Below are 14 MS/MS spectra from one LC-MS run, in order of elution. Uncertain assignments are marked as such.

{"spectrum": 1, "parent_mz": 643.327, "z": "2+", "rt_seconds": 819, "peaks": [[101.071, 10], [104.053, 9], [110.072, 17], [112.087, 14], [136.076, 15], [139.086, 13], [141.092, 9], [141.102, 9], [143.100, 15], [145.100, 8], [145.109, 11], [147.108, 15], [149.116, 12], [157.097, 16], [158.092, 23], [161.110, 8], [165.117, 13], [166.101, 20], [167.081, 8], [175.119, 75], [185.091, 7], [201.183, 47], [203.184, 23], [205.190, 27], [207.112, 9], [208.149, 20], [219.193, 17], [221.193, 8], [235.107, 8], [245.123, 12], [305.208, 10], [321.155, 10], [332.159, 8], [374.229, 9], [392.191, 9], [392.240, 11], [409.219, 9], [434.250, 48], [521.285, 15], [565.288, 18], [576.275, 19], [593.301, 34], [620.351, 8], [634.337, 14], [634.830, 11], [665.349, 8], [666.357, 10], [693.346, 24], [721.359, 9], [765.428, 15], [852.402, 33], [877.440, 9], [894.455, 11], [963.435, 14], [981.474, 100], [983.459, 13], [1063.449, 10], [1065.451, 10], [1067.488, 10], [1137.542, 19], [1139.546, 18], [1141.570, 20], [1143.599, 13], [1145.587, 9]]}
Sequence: [iTRAQ8plex]-EMQPSFSR
Confidence: low
Ions assigned: 175.119: y1, 409.219: y3, 593.301: y5, 721.359: y6, 852.402: y7, 434.250: b1, 565.288: b2, 693.346: b3, 877.440: b5, 158.092: y1-NH3, 245.123: y2-NH3, 392.191: y3-NH3, 576.275: y5-NH3, 665.349: a3, 634.337: precursor-H2O++, 332.159: int. PSF, 101.071: imm. Q, 104.053: imm. M, 112.087: imm. R-NH3

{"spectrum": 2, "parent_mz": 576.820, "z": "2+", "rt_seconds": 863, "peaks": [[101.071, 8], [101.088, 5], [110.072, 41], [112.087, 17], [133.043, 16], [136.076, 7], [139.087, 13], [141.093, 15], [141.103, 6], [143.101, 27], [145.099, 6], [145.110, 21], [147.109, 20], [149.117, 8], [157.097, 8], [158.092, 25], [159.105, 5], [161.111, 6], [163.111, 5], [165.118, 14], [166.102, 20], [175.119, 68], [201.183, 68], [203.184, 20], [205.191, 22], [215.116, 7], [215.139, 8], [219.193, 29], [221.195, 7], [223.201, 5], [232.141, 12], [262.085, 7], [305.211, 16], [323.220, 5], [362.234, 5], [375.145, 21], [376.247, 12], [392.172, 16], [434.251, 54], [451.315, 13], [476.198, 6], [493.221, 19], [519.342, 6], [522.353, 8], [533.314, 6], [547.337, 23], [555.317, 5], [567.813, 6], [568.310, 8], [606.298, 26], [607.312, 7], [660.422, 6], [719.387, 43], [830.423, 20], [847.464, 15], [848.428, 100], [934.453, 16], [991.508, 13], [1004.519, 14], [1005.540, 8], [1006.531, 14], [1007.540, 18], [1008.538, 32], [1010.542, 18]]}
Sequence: [iTRAQ8plex]-EILTC[Carbamidomethyl]GR
Confidence: fairly high
PTMs: an iTRAQ 8-plex tag on the N-terminus and carbamidomethylation on C5 | Elemental formula: C41[13C]7H85N14[15N]O15S | Share of listed intensity explained: 35% | Order not fixed by the main ion series: none
Ions assigned: 175.119: y1, 232.141: y2, 392.172: y3, 493.221: y4, 606.298: y5, 719.387: y6, 434.251: b1, 547.337: b2, 660.422: b3, 158.092: y1-NH3, 215.116: y2-NH3, 375.145: y3-NH3, 476.198: y4-NH3, 519.342: a2, 567.813: precursor-H2O++, 568.310: precursor-NH3++, 112.087: imm. R-NH3, 133.043: imm. C(cam), 305.211: whole tag

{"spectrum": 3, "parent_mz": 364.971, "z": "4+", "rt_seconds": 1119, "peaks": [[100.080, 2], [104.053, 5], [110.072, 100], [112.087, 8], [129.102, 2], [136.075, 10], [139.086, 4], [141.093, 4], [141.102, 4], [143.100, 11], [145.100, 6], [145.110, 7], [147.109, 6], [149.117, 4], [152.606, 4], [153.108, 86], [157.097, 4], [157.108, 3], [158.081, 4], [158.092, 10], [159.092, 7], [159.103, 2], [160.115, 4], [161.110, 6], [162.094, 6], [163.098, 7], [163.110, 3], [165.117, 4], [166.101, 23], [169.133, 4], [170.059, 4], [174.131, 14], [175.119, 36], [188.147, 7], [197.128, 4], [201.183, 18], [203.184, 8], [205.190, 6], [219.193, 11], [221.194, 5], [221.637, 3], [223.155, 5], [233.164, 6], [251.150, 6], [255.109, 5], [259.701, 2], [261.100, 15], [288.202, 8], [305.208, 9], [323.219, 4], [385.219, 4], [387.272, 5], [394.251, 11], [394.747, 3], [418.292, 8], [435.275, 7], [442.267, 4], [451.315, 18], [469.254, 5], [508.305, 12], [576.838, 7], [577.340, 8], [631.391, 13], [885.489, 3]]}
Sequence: [iTRAQ8plex]-HLDRPVFLR
Confidence: fairly high
PTMs: an iTRAQ 8-plex tag on the N-terminus | Elemental formula: C60[13C]7H109N20[15N]O15 | Share of listed intensity explained: 37% | Order not fixed by the main ion series: L2-D3, P5-V6
Ions assigned: 175.119: y1, 288.202: y2, 435.275: y3, 631.391: y5, 394.251: y6++, 508.305: y8++, 442.267: b1, 221.637: b1++, 157.108: y1-H2O, 158.092: y1-NH3, 885.489: y7-NH3, 576.838: b7-NH3++, 385.219: int. LDR, 110.072: imm. H, 112.087: imm. R-NH3, 577.340: b7-NH3++ iso1

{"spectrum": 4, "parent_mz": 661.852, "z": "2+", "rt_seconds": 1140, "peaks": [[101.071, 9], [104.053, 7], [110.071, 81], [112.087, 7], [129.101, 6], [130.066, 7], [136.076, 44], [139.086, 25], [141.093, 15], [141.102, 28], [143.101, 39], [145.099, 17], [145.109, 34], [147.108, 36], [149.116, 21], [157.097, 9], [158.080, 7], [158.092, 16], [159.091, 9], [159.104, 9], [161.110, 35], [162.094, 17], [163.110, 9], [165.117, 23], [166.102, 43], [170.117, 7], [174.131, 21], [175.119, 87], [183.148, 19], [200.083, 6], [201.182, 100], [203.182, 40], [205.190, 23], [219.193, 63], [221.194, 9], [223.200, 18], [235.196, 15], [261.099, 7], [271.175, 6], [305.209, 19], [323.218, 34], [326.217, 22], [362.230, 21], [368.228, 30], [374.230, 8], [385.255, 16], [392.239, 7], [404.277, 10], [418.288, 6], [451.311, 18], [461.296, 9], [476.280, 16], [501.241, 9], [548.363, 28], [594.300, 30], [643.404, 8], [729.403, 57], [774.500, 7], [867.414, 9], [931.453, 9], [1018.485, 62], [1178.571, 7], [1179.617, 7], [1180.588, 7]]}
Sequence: [iTRAQ8plex]-SSDWSAPIR
Confidence: low
Ions assigned: 175.119: y1, 385.255: y3, 729.403: y6, 931.453: y8, 392.239: b1, 594.300: b3, 867.414: b5, 158.092: y1-NH3, 271.175: y2-NH3, 368.228: y3-NH3, 112.087: imm. R-NH3, 159.091: imm. W

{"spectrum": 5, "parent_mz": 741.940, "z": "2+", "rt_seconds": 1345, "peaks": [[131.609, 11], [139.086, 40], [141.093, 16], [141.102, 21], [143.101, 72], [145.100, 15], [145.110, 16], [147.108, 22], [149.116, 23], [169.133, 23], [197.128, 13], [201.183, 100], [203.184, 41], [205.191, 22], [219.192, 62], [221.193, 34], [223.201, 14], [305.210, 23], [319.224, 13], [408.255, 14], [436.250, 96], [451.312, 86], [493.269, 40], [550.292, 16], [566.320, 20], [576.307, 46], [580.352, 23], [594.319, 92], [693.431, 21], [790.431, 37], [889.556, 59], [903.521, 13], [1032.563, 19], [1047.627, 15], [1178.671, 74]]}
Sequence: [iTRAQ8plex]-MGTPVLEK[iTRAQ8plex]
Confidence: fairly high
PTMs: an iTRAQ 8-plex tag on the N-terminus and an iTRAQ 8-plex tag on K8 | Elemental formula: C52[13C]14H115N15[15N]2O18S | Share of listed intensity explained: 51% | Order not fixed by the main ion series: P4-V5
Ions assigned: 451.312: y1, 580.352: y2, 693.431: y3, 889.556: y5, 1047.627: y7, 436.250: b1, 493.269: b2, 594.319: b3, 790.431: b5, 903.521: b6, 1032.563: b7, 576.307: b3-H2O, 408.255: a1, 566.320: a3, 169.133: int. PV-CO, 197.128: int. PV, 305.210: whole tag

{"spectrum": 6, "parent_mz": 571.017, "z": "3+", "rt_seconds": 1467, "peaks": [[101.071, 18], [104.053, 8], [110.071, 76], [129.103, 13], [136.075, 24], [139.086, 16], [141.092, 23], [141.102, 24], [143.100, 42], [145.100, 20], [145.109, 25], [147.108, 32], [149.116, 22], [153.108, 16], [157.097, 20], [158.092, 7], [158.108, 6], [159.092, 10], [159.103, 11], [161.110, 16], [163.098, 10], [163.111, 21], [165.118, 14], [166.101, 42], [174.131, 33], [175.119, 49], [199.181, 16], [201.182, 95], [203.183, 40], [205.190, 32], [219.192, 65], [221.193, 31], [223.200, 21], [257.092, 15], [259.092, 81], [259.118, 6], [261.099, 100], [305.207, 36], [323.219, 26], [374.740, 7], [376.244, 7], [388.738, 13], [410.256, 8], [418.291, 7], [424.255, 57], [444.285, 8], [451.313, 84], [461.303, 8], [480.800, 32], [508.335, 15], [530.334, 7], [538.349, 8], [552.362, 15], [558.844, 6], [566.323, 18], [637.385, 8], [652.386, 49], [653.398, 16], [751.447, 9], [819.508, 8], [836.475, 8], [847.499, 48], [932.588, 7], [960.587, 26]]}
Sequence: [iTRAQ8plex]-AFVPQLRSGK[iTRAQ8plex]
Confidence: low
Ions assigned: 451.313: y1, 508.335: y2, 376.244: b1, 847.499: b5, 960.587: b6, 558.844: b7++, 932.588: a6, 101.071: imm. Q

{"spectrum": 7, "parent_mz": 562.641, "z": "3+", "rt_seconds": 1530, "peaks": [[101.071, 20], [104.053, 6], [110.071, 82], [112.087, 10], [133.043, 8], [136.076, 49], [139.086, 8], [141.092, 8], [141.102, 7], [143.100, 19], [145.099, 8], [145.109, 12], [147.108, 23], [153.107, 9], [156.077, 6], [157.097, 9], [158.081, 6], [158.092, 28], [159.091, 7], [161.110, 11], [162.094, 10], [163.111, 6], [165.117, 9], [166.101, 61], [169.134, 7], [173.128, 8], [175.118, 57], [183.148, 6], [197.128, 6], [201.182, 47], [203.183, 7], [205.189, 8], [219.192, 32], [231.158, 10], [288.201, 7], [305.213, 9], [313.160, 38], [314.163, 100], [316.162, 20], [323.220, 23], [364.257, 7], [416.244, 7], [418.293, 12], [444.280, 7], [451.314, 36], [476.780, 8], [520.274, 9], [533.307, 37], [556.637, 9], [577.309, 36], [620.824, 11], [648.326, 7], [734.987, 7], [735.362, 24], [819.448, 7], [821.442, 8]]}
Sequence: unassigned

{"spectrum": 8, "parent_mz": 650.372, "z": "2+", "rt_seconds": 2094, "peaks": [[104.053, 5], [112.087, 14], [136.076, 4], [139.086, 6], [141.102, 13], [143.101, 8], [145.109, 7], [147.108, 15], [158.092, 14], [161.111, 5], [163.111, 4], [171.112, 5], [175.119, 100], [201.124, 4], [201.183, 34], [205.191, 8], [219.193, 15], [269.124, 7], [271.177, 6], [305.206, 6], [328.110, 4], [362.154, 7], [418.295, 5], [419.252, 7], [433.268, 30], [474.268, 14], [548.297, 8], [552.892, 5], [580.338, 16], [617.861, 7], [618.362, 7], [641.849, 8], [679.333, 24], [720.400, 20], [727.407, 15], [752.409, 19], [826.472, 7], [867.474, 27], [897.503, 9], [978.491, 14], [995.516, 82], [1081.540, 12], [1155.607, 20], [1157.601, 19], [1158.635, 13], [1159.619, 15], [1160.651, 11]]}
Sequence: [iTRAQ8plex]-QFFVAVER
Confidence: fairly high
PTMs: an iTRAQ 8-plex tag on the N-terminus | Elemental formula: C54[13C]7H94N15[15N]O15 | Share of listed intensity explained: 39% | Order not fixed by the main ion series: V6-E7
Ions assigned: 175.119: y1, 474.268: y4, 720.400: y6, 867.474: y7, 433.268: b1, 580.338: b2, 727.407: b3, 826.472: b4, 897.503: b5, 158.092: y1-NH3, 641.849: precursor-NH3++, 112.087: imm. R-NH3

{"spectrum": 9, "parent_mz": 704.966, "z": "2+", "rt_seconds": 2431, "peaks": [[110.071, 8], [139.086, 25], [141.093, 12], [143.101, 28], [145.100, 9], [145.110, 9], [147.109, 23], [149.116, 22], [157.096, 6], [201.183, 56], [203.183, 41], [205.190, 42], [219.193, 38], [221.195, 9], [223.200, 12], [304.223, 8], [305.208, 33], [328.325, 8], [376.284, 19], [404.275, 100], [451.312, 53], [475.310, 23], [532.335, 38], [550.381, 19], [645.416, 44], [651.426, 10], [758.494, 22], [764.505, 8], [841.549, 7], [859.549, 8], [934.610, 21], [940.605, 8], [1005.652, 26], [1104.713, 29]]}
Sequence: [iTRAQ8plex]-VAGILTVK[iTRAQ8plex]
Confidence: fairly high
PTMs: an iTRAQ 8-plex tag on the N-terminus and an iTRAQ 8-plex tag on K8 | Elemental formula: C51[13C]14H117N15[15N]2O16 | Share of listed intensity explained: 53% | Order not fixed by the main ion series: none
Ions assigned: 451.312: y1, 550.381: y2, 651.426: y3, 764.505: y4, 934.610: y6, 1005.652: y7, 404.275: b1, 475.310: b2, 532.335: b3, 645.416: b4, 758.494: b5, 859.549: b6, 841.549: b6-H2O, 940.605: b7-H2O, 376.284: a1, 305.208: whole tag

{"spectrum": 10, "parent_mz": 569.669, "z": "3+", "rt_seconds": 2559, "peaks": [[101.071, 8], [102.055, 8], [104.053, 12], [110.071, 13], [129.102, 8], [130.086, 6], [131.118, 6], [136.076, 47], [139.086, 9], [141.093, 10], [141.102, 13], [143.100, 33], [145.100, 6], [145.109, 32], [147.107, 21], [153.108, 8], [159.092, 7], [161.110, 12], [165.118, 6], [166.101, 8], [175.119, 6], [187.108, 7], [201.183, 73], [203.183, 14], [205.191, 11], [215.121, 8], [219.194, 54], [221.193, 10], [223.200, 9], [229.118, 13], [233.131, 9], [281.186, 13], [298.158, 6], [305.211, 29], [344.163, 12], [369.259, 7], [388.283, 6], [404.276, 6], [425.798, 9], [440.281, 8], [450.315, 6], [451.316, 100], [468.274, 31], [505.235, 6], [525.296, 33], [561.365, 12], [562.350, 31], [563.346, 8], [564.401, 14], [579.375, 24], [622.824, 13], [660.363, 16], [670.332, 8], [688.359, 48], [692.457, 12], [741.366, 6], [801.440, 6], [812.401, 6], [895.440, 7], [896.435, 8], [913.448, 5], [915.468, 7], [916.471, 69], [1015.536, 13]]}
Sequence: [iTRAQ8plex]-YGYIDVLQK[iTRAQ8plex]
Confidence: high
PTMs: an iTRAQ 8-plex tag on the N-terminus and an iTRAQ 8-plex tag on K9 | Elemental formula: C66[13C]14H127N17[15N]2O21 | Share of listed intensity explained: 47% | Order not fixed by the main ion series: none
Ions assigned: 451.316: y1, 579.375: y2, 692.457: y3, 468.274: b1, 525.296: b2, 688.359: b3, 801.440: b4, 916.471: b5, 1015.536: b6, 561.365: y2-H2O, 562.350: y2-NH3, 440.281: a1, 660.363: a3, 229.118: int. ID, 101.071: imm. Q, 136.076: imm. Y, 305.211: whole tag

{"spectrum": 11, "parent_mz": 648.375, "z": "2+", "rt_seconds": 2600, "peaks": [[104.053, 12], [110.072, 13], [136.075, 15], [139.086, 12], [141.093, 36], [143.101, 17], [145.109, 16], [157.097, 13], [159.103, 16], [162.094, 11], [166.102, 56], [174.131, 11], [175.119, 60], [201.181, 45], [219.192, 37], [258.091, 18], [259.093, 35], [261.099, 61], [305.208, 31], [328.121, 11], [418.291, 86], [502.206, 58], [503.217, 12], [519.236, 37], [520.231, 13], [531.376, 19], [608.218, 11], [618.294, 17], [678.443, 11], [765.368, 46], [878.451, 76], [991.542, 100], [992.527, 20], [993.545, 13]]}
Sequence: [iTRAQ8plex]-LLFVPC[Carbamidomethyl]SR
Confidence: medium
Ions assigned: 175.119: y1, 519.236: y4, 618.294: y5, 765.368: y6, 878.451: y7, 418.291: b1, 531.376: b2, 678.443: b3, 502.206: y4-NH3, 305.208: whole tag

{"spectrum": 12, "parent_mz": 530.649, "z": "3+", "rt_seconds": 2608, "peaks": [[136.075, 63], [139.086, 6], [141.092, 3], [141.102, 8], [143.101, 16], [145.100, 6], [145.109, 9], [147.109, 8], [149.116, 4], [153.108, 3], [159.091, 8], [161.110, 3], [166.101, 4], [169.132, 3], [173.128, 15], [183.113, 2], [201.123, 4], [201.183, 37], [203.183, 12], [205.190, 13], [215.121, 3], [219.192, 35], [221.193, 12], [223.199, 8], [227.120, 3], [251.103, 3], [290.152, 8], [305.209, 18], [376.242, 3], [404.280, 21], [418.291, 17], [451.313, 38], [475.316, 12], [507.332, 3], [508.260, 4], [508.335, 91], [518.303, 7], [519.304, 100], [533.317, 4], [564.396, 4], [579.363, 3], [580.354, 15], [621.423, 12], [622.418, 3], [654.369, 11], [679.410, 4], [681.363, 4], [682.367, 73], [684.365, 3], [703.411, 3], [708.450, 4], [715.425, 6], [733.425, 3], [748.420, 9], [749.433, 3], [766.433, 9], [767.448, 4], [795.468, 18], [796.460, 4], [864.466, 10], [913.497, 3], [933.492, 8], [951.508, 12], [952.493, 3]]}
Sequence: [iTRAQ8plex]-VDYLSSLGK[iTRAQ8plex]
Confidence: high
PTMs: an iTRAQ 8-plex tag on the N-terminus and an iTRAQ 8-plex tag on K9 | Elemental formula: C58[13C]14H120N16[15N]2O21 | Share of listed intensity explained: 58% | Order not fixed by the main ion series: L4-S5
Ions assigned: 451.313: y1, 508.335: y2, 621.423: y3, 708.450: y4, 404.280: b1, 519.304: b2, 682.367: b3, 864.466: b5-H2O, 951.508: b6-H2O, 654.369: a3, 795.468: precursor++, 173.128: int. LS-CO, 183.113: int. LS-H2O, 201.123: int. LS, 136.075: imm. Y, 305.209: whole tag

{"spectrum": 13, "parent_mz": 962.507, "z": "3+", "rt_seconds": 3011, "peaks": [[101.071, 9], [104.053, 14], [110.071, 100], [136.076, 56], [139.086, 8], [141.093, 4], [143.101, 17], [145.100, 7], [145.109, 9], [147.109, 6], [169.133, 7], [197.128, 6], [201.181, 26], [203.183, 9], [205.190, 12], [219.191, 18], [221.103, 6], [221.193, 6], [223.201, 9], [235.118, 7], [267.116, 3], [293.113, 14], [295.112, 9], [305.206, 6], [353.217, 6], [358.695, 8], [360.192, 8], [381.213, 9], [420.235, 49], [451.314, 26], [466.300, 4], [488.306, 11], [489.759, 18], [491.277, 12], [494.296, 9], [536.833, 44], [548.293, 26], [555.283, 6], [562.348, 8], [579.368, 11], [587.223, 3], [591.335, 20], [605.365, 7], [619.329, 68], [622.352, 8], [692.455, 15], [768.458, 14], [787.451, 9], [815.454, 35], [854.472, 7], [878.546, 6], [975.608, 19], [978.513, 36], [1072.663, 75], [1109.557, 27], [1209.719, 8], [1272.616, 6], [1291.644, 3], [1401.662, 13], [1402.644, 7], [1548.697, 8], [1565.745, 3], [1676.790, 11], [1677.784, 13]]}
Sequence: unidentified

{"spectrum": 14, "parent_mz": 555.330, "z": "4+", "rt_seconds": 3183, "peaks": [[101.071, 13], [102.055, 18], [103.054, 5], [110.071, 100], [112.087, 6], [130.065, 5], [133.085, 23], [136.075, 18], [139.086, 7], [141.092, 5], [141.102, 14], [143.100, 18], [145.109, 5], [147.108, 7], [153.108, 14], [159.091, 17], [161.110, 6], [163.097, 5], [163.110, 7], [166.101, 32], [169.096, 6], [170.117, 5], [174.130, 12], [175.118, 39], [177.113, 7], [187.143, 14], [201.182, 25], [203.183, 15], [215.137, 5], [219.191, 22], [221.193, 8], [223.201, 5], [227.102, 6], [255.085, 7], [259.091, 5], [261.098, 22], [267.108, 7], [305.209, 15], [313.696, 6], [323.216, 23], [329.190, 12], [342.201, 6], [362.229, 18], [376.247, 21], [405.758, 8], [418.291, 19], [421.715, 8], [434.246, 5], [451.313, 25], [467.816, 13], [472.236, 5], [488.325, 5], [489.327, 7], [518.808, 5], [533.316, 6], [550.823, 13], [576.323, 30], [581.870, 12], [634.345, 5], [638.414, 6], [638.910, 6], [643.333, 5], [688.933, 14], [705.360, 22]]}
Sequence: [iTRAQ8plex]-GVDEHTIIDILTK[iTRAQ8plex]R
Confidence: fairly high
PTMs: an iTRAQ 8-plex tag on the N-terminus and an iTRAQ 8-plex tag on K13 | Elemental formula: C84[13C]14H168N26[15N]2O29 | Share of listed intensity explained: 39% | Order not fixed by the main ion series: V2-D3, I8-D9, I10-K13
Ions assigned: 175.118: y1, 467.816: y5++, 581.870: y7++, 638.414: y8++, 688.933: y9++, 362.229: b1, 576.323: b3, 705.360: b4, 421.715: b5++, 472.236: b6++, 550.823: precursor-H2O++++, 342.201: int. IID, 102.055: imm. E, 110.071: imm. H, 112.087: imm. R-NH3, 305.209: whole tag, 638.910: y8++ iso1

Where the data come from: The peptides result from digestion with trypsin. Tandem mass spectra were obtained on Q Exactive.